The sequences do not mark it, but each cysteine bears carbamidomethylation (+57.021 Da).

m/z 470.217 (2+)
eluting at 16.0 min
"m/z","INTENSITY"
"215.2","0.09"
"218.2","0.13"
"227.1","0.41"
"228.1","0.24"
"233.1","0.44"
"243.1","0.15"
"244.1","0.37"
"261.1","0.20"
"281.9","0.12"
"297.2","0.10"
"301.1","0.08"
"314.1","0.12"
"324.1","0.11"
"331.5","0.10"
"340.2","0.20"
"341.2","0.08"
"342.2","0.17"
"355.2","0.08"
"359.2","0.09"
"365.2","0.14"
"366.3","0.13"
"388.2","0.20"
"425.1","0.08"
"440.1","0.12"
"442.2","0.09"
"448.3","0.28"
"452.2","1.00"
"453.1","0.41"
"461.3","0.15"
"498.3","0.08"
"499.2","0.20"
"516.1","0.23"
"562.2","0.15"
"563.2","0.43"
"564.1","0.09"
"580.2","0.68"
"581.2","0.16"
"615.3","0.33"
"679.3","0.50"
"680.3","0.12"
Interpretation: EMVQSM[Oxidation]AK - confident, 99%
Molecular formula: C37H66N10O14S2; Theoretical neutral mass: 938.4201 Da; Bonds covered: 5 of 7; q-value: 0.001; Taxon: Bacillus subtilis; Precursor neutral mass: 938.419 Da; Residues the ladder does not order: E1-M2, A7-K8
Identified fragments: [(218.2, "y(2)+"), (227.1, "y(4)++"), (233.1, "a(2)+"), (243.1, "b(2)-H2O+"), (261.1, "b(2)+"), (340.2, "y(6)++"), (342.2, "b(3)-H2O+"), (365.2, "y(3)+"), (452.2, "y(4)+"), (453.1, "y(4)+ M+1"), (461.3, "prec-H2O++"), (580.2, "y(5)+"), (581.2, "y(5)+ M+1"), (679.3, "y(6)+"), (680.3, "y(6)+ M+1")]

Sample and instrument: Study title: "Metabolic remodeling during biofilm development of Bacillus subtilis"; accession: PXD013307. Organism: Bacillus subtilis subsp. subtilis NCIB 3610 = ATCC 6051 = DSM 10. Conditions of this sample: strain: NCIB 3610; material: pellicle biofilm cells; time: 32 h. The digest was prepared with trypsin. The peptide ions were fragmented by HCD. Fragment m/z values are accurate only to about 0.5.